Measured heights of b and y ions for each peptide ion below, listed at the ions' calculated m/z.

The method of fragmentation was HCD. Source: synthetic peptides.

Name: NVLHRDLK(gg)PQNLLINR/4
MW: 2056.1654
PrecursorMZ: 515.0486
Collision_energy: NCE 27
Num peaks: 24
175.119 7 y1
201.627 4 y3++
214.119 11 b2
258.169 4 y4++
289.162 12 y2
327.203 3 b3
368.198 2 b6++
402.246 86 y3
424.741 3 b7++
439.246 6 b10+++
477.260 11 b11+++
484.288 5 y8++
514.955 31 b12+++
515.330 100 y4
545.809 6 b8++
577.664 3 y13+++
615.359 15 y14+++
628.414 14 y5
658.365 22 b10++
715.387 40 b11++
742.457 11 y6
771.929 28 b12++
967.568 4 y8
1090.612 4 b8

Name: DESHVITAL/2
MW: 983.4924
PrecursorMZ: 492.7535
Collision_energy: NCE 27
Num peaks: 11
132.102 100 y1
203.139 48 y2
245.077 6 b2
304.187 8 y3
391.688 7 b7++
427.206 5 b8++
469.168 28 b4
568.236 70 b5
681.320 52 b6
782.368 45 b7
853.405 45 b8

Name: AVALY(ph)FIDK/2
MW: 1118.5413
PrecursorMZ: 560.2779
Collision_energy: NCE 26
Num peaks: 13
147.113 2 y1
171.113 41 b2
242.150 17 b3
262.140 4 y2
355.234 2 b4
375.224 2 y3
439.707 5 y6++
475.225 37 y7++
522.292 5 y4
524.759 4 y8++
765.322 30 y5
878.406 27 y6
949.443 100 y7

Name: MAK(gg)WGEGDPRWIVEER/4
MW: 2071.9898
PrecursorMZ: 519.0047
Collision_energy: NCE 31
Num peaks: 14
175.119 2 y1
203.085 3 b2
304.162 5 y2
433.204 2 y3
445.223 3 b3
532.273 3 y4
542.799 100 y8++
628.823 5 y10++
631.302 1 b4
688.324 1 b5
693.344 3 y11++
721.855 11 y12++
814.894 7 y13++
831.436 1 y6

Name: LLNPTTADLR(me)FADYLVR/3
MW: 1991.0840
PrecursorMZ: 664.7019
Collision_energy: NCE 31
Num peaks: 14
175.119 5 y1
227.175 24 b2
341.218 8 b3
527.296 1 y8++
550.335 19 y4
583.838 38 y9++
641.351 8 y10++
665.362 2 y5
676.870 7 y11++
727.394 14 y12++
777.917 14 y13++
826.430 100 b8
883.467 66 y7
940.007 7 y16++

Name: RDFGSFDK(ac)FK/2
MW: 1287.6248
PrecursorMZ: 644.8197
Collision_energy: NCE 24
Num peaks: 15
147.113 35 y1
272.135 18 b2
294.181 42 y2
464.287 78 y3
498.233 22 b8++
563.257 8 b5
571.767 3 b9++
579.314 10 y4
710.326 10 b6
825.353 100 b7
870.436 4 y7
995.458 81 b8
1017.504 23 y8
1132.531 11 y9
1142.526 74 b9

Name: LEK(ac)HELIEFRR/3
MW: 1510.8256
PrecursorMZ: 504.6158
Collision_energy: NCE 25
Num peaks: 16
175.119 5 y1
239.648 14 y3++
243.134 13 b2
304.169 1 y4++
360.711 3 y5++
413.239 8 b3
417.253 6 y6++
478.288 3 y3
481.775 13 y7++
550.298 59 b4
635.357 100 y9++
669.364 1 b10++
679.341 3 b5
699.878 62 y10++
792.425 4 b6
1034.552 6 b8

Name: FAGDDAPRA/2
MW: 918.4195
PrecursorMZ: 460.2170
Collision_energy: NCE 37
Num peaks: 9
219.113 22 b2
246.156 1 y2
276.134 2 b3
343.209 32 y3
414.246 83 y4
529.273 45 y5
644.300 11 y6
701.321 100 y7
772.358 54 y8

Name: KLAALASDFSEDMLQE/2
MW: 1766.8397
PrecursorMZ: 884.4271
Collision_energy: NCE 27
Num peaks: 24
148.060 8 y1
276.119 100 y2
313.223 10 b3
384.261 17 b4
389.203 27 y3
497.345 37 b5
502.774 4 b10++
520.244 3 y4
567.295 3 b11++
568.382 35 b6
624.809 93 b12++
635.271 4 y5
655.414 13 b7
690.329 18 b13++
746.871 12 b14++
770.441 17 b8
810.901 11 b15++
851.345 4 y7
917.509 22 b9
1004.541 14 b10
1133.584 12 b11
1248.611 55 b12
1379.651 50 b13
1492.735 24 b14

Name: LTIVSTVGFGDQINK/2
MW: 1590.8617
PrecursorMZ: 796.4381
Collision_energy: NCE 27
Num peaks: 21
147.113 4 y1
215.139 19 b2
261.156 15 y2
328.223 21 b3
374.240 5 y3
427.292 17 b4
502.298 10 y4
514.324 4 b5
615.371 3 b6
617.325 5 y5
632.830 2 y12++
674.347 24 y6
689.372 2 y13++
714.440 2 b7
821.415 18 y7
878.437 100 y8
977.505 32 y9
1078.553 28 y10
1165.585 77 y11
1264.653 30 y12
1377.737 7 y13

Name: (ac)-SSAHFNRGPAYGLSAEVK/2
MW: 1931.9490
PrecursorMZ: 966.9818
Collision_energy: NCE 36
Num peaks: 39
147.113 39 y1
217.082 2 b2
246.181 45 y2
288.119 21 b3
375.224 9 y3
425.178 55 b4
446.261 13 y4
498.736 6 b9++
533.293 18 y5
534.255 45 b10++
572.246 19 b5
615.786 33 b11++
644.297 100 b12++
646.377 2 y6
686.289 7 b6
700.839 42 b13++
744.355 39 b14++
779.873 12 b15++
823.426 4 y15++
842.390 16 b7
844.395 22 b16++
858.944 2 y16++
866.462 6 y8
893.929 2 b17++
899.412 11 b8
996.465 2 b9
1034.552 3 y10
1067.502 15 b10
1091.573 4 y11
1230.565 12 b11
1247.674 3 y12
1287.587 15 b12
1361.717 5 y13
1400.671 9 b13
1487.703 3 b14
1508.786 8 y14
1558.740 3 b15
1645.844 2 y15
1687.782 9 b16